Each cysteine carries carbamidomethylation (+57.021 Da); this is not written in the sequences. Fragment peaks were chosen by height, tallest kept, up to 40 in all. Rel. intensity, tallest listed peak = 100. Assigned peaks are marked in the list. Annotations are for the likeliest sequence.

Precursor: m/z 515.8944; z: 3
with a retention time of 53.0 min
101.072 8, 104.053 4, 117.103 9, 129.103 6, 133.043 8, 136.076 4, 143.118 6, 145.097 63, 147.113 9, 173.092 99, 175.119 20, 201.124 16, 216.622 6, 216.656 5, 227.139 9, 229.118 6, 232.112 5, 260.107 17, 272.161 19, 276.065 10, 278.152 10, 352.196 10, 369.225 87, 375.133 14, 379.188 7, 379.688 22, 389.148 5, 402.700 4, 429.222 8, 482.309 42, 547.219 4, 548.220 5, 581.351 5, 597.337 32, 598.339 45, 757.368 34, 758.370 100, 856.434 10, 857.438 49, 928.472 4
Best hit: no confident match

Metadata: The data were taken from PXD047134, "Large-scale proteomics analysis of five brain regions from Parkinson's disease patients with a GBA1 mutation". Sampled organism(s): Homo sapiens. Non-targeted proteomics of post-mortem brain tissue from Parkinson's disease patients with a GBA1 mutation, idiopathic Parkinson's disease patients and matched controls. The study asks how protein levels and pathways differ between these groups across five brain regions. Sample conditions: material: brain tissue; clinical group: idiopathic Parkinson's disease. Digestion of the proteins employed trypsin. Instrument: Q Exactive HF, HCD.